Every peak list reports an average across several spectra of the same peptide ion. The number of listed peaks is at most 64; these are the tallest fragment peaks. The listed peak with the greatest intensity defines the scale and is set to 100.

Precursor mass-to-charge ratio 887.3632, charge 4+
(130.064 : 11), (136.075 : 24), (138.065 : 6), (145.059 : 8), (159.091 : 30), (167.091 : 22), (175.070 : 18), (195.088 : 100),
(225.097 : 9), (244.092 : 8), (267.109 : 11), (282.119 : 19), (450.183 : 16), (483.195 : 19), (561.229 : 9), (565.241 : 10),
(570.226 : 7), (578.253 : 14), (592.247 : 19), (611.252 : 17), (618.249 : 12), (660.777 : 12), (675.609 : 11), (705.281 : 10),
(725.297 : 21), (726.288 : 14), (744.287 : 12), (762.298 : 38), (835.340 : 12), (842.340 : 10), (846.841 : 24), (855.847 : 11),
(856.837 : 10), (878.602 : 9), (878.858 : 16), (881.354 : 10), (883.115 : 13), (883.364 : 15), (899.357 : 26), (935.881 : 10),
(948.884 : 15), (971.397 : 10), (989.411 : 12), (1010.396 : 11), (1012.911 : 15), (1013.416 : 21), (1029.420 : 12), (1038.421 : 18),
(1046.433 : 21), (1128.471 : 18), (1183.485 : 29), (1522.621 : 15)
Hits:
#1 HGSGSGQSSGFGHHESSSWQSSGYTQHGSGSGHSSS (99%)
PTMs: none
Chemical formula: C143H200N50O58
Calculated monoisotopic mass: 3545.4238 Da
Backbone bonds with an ion: 19 of 35
Residues the ladder does not order: H1-G2, G4-G6, S8-G10, S21-Y24, T25-Q26, S31-S36
Ion assignments:
136.075: imm(Y)
145.059: internal GS
159.091: imm(W)
167.091: a2
175.070: y2-H2O
195.088: b2
225.097: internal HS
267.109: internal HE
282.119: b3
450.183: y10++
483.195: b6
561.229: y6
592.247: b13++
611.252: b7
618.249: y7
660.777: b14++
675.609: b20+++
705.281: y8
725.297: b15++
744.287: y9-H2O
762.298: y9
842.340: b10
846.841: b18-H2O++
855.847: b18++
881.354: y10-H2O
883.115: precursor-NH3++++
883.364: b26+++
899.357: y10
948.884: b19++
971.397: b11-H2O
989.411: b11
1010.396: y11-NH3
1012.911: b20++
1013.416: b20++ iso1
1046.433: b12
1128.471: y12
1183.485: b13
1522.621: y16

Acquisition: The sample was prepared from Homo sapiens. These are HCD spectra.